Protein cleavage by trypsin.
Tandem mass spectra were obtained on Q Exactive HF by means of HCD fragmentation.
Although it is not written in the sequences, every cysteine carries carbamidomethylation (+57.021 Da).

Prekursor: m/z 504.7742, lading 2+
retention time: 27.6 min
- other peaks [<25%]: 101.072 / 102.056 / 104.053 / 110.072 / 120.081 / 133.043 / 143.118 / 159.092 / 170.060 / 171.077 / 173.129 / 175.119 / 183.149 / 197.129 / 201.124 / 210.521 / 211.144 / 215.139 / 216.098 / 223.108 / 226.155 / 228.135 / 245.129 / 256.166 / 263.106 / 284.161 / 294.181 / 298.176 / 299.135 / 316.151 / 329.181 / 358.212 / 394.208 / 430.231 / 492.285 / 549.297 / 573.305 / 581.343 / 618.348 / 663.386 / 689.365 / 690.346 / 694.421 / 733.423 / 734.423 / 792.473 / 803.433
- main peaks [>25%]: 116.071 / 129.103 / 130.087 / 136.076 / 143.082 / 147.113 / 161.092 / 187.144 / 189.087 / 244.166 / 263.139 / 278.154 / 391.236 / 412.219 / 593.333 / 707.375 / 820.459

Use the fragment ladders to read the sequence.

Precursor (2+) at m/z 504.7742: neutral mass 1007.534 Da.

Take water plus a proton (19.018) as the start and read the y series from the C-terminus:
y1 147.113: +128.095 = K
y2 278.154: +131.041 = M
y3 391.236: +113.082 = L/I
y4 492.285: +101.049 = T
y5 593.333: +101.048 = T
y6 707.375: +114.042 = N
y7 820.459: +113.084 = L/I
The gap from the last y ion to the whole peptide (MH+) is 188.08, which corresponds to possibly S + T (order not shown)

Result: [188.08 Da]LNTTLMK, incomplete where a mass is shown. L stands for leucine or isoleucine, which have the same mass.

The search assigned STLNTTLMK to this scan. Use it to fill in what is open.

ST weighs 188.080, for the gap of 188.08.
Total: 1007.532 Da calculated, 1007.534 Da from the precursor.

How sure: firm, 99%
Fragment annotation:
  147.113 y1
  278.154 y2
  391.236 y3
  492.285 y4
  593.333 y5
  707.375 y6
  820.459 y7
  189.087 b2
  129.103 y1-H2O
  130.087 y1-NH3
  689.365 y6-H2O
  690.346 y6-NH3
  803.433 y7-NH3
  171.077 b2-H2O
  284.161 b3-H2O
  161.092 a2
  187.144 internal TL-CO
  197.129 internal TL-H2O
  215.139 internal TL
  216.098 internal NT
  228.135 internal LN
  329.181 internal TLN
  430.231 internal TLNT
  104.053 immonium M